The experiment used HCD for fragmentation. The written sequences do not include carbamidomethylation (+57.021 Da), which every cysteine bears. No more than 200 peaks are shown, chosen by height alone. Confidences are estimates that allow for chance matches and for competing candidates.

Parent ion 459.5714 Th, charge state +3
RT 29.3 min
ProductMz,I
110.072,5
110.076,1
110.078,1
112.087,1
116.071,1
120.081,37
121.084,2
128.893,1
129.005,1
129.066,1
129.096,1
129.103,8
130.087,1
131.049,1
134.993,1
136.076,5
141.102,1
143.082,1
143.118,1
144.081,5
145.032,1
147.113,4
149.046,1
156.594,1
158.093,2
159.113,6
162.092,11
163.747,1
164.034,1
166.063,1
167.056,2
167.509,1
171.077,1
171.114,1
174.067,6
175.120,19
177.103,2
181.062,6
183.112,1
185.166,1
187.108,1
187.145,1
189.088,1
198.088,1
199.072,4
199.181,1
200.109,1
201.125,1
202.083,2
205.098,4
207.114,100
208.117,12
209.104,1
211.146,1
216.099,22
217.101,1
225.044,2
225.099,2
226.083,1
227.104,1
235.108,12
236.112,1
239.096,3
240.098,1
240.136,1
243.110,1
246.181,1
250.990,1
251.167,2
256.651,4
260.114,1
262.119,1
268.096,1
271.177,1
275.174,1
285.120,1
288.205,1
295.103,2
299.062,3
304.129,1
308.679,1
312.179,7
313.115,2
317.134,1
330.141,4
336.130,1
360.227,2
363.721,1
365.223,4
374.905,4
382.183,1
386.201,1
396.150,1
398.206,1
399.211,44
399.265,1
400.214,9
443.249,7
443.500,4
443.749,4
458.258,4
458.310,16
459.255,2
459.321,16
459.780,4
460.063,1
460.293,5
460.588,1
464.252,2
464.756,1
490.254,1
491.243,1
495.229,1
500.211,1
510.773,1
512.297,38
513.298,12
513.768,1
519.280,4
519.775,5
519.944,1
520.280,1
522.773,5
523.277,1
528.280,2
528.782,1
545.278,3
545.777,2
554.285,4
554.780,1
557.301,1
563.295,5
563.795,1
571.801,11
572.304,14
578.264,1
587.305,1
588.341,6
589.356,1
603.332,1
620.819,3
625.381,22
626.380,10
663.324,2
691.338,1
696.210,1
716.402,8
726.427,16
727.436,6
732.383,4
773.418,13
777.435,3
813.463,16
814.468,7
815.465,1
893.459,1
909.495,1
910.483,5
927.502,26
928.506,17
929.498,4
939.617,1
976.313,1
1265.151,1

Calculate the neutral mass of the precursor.
Multiplying (m/z − 1.00728) by 3 gives a neutral mass of 1375.692 Da.

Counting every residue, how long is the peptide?
The peptide has 12 residues.

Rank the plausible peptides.
SFSQNSTLISHR
Assignment confidence: 0.99

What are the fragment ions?
y1 = 175.12; y2 = 312.18; y2(2+) = 156.59; y3 = 399.21; y3(2+) = 200.11; y4 = 512.30; y4(2+) = 256.65; y5 = 625.38; y6 = 726.43; y6(2+) = 363.72; y7 = 813.46; y8 = 927.50; y8(2+) = 464.25; y9(2+) = 528.28; y10(2+) = 571.80; b2 = 235.11; y1-17 = 158.09; y3-17 = 382.18; y8-18 = 909.50; y8-17 = 910.48; y9-18(2+) = 519.28; y9-17(2+) = 519.78; b3-18 = 304.13; a2 = 207.11; internal-ST-18 = 171.08; internal-IS-18 = 183.11; internal-ST = 189.09; internal-SQ-18 = 198.09; internal-IS = 201.13; internal-NS = 202.08; internal-SQ = 216.10; internal-SH = 225.10; internal-QN = 243.11; internal-SQN = 330.14; Imm-H = 110.07; Imm-R-17 = 112.09; Imm-F = 120.08; Imm-F+i = 121.08; a2+i = 208.12; internal-SQ+i = 217.10; b2+i = 236.11; y3+i = 400.21; y8(2+)+i = 464.76; y4+i = 513.30; y9-17(2+)+i = 520.28; y9(2+)+i = 528.78; y10(2+)+i = 572.30; y5+i = 626.38; y6+i = 727.44; y7+i = 814.47; y7+2i = 815.47; y8+i = 928.51

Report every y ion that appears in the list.
y1, y2, y3, y4, y5, y6, y7, y8, y9 and y10.